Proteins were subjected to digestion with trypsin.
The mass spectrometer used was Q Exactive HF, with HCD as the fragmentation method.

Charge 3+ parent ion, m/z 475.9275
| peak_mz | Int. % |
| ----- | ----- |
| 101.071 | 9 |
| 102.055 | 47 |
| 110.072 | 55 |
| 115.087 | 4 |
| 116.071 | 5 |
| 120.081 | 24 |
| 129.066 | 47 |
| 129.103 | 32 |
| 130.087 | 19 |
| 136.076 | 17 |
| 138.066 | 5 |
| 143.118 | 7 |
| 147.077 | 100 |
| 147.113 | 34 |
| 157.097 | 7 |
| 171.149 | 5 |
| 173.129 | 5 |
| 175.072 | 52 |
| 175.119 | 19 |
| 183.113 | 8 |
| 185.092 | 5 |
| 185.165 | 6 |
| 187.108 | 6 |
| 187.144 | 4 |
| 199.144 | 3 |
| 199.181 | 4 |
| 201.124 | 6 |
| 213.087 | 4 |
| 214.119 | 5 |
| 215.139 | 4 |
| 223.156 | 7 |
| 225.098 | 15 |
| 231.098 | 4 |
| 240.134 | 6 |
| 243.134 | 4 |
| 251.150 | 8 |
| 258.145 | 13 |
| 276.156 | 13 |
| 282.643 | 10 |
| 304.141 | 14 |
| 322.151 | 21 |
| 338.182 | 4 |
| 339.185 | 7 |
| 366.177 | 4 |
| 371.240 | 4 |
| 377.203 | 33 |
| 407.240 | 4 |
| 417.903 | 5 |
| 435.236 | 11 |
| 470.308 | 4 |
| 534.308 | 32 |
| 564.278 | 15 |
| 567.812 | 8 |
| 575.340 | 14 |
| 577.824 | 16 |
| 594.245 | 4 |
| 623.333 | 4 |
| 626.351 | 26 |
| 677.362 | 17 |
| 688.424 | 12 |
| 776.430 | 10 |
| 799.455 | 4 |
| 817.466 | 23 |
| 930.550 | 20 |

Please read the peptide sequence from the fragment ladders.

With m/z 475.9275 and charge 3+, the precursor has a neutral mass of 1424.761 Da.

y series, read from the C-terminus, beginning at water plus a proton (19.018):
y1 147.113: +128.095 = K
y2 276.156: +129.043 = E
y3 377.203: +101.047 = T
y5 575.340: +198.137 = a gap consistent with V + V
y6 688.424: +113.084 = L/I
y7 817.466: +129.042 = E
y8 930.550: +113.084 = L/I
From the last y ion up to MH+: 495.22 = residues not identified by this step

Sequence with mass gaps: <gap 495.22>LEL<gap 198.137>TEK. Mass does not tell L from I, so L stands for either.

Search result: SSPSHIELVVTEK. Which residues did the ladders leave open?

The gap of 495.22 is SSPSH, calculated 495.208.
The gap of 198.137 is VV, calculated 198.137.
The whole peptide comes to 1424.751 Da, against 1424.761 measured.

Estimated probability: 99%
Labelled peaks:
imm(E): 102.055
imm(H): 110.072
y1-H2O: 129.103
y1-NH3: 130.087
a2: 147.077
y1: 147.113
internal SP-CO: 157.097
internal VV-CO: 171.149
internal VT-CO: 173.129
b2: 175.072
internal VT-H2O: 183.113
internal SP: 185.092
internal VV: 199.144
internal VT: 201.124
internal TE-H2O: 213.087
internal IE-CO: 215.139
internal HI-CO: 223.156
internal SH: 225.098
internal TE: 231.098
internal IE: 243.134
internal HI: 251.150
y2-H2O: 258.145
y2: 276.156
internal PSH-H2O: 304.141
internal PSH: 322.151
internal SHI: 338.182
y3: 377.203
y11+++: 417.903
internal PSHI: 435.236
y9++: 534.308
internal PSHIE: 564.278
y5: 575.340
y10++: 577.824
y11++: 626.351
internal PSHIEL: 677.362
y6: 688.424
y7-H2O: 799.455
y7: 817.466
y8: 930.550